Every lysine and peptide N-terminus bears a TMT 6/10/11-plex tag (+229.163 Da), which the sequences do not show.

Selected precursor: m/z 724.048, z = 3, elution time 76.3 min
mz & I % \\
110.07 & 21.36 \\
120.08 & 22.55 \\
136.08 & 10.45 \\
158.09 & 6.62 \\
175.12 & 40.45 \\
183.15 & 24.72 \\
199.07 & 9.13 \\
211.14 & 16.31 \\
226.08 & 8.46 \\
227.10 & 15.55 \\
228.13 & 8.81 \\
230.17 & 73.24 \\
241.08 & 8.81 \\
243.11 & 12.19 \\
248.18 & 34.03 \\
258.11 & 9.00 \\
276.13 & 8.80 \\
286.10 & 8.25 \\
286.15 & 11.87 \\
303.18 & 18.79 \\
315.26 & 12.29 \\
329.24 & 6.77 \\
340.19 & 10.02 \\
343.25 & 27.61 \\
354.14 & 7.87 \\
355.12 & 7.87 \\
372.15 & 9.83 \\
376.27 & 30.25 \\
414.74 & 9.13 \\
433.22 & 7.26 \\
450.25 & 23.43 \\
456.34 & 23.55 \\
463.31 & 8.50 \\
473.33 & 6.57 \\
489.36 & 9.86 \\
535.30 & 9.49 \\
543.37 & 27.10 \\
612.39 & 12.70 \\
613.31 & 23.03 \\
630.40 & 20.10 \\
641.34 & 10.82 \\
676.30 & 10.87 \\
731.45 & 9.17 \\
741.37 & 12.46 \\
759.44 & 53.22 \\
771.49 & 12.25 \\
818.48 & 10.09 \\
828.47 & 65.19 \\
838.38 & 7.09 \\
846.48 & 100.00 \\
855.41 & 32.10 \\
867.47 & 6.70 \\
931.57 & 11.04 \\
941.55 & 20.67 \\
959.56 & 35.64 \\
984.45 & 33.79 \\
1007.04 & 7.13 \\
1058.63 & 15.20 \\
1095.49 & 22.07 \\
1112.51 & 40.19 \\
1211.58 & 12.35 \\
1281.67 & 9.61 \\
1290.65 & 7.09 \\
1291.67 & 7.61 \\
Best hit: ILSSESLVQENQYFQR
ID confidence: high, 99%
Modified residues: only the fixed ones
Molecular formula: C93[13C]4H153N24[15N]O31
Calculated mass: 2169.1269 Da
Bonds covered: 15 of 15
Observed mass: 2169.122 Da
Peak identities:
ion	m/z
b6	846.48
tag ion	230.17
b6-H2O	828.47
b5	759.44
y1	175.12
y8	1112.51
b7	959.56
y7	984.45
y6	855.41
b1	343.25
b3	543.37
b2	456.34
y3	450.25
y4	613.31
immonium F	120.08
y8-NH3	1095.49
b7-H2O	941.55
b4	630.40
y2	303.18
b8	1058.63
b4-H2O	612.39
y5	741.37
y9	1211.58
a1	315.26
NQ internal	243.11
y2-NH3	286.15
a7	931.57
immonium Y	136.08
a6	818.48
QEN internal	372.15
a5	731.45
QE internal	258.11
VQ internal	228.13
FQ internal	276.13
QEN-H2O internal	354.14
y3-NH3	433.22
y6-NH3	838.38
y1-NH3	158.09

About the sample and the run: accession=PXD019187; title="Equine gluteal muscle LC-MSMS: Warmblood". The sample is from Equus caballus. Experimental condition: strain: Warmblood; material: gluteus medius muscle; mixed groups: myofibrillar myopathy and control horses in one TMT10 set; extract: RIPA buffer protein extract, tryptic peptides. Proteolysis was carried out with trypsin. The mass spectrometer used for acquisition was Q Exactive HF.